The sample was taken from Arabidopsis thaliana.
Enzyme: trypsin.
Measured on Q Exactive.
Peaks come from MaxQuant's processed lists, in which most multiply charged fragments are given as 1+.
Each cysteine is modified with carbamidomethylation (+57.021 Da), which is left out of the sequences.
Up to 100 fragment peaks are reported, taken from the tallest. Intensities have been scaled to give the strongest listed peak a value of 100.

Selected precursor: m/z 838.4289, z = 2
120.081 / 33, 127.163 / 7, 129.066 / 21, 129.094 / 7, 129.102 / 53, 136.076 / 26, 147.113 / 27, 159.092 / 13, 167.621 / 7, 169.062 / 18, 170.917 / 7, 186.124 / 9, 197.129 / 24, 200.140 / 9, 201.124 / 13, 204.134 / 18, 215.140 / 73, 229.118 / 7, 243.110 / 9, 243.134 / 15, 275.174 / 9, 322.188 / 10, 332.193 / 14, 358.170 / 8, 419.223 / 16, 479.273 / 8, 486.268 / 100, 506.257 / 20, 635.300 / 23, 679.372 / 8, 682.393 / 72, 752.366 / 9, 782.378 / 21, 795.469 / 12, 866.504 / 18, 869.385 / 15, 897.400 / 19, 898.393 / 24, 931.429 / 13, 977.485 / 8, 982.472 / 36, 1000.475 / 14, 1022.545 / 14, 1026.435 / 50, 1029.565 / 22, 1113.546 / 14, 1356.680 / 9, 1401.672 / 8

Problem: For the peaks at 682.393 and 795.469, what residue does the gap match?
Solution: A difference of 113.076 is observed; it matches leucine or isoleucine (L/I), residue mass 113.084.

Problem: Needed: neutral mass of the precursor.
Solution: 1674.843 Da = 2 × (m/z − 1.00728).

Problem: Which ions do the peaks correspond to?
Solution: 147.113 is y1; 204.134 is y2; 332.193 is y4; 486.268 is y6; 682.393 is y8; 795.469 is y9; 866.504 is y10; 1029.565 is y11; 129.102 is y1-H2O; 186.124 is y2-H2O; 243.110 is internal GAGG; 136.076 is imm Y; 159.092 is imm W

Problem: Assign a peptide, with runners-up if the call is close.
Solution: VWM[Oxidation]DVYALPVPGAGGK - 0.98

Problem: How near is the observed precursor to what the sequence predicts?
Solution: The expected m/z is 838.4293, making the error -0.4 ppm.

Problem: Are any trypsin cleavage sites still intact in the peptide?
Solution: It has none.

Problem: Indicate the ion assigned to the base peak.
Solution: m/z 486.268 is assigned as y6, that is, the last 6 residues (PGAGGK), charge 1+.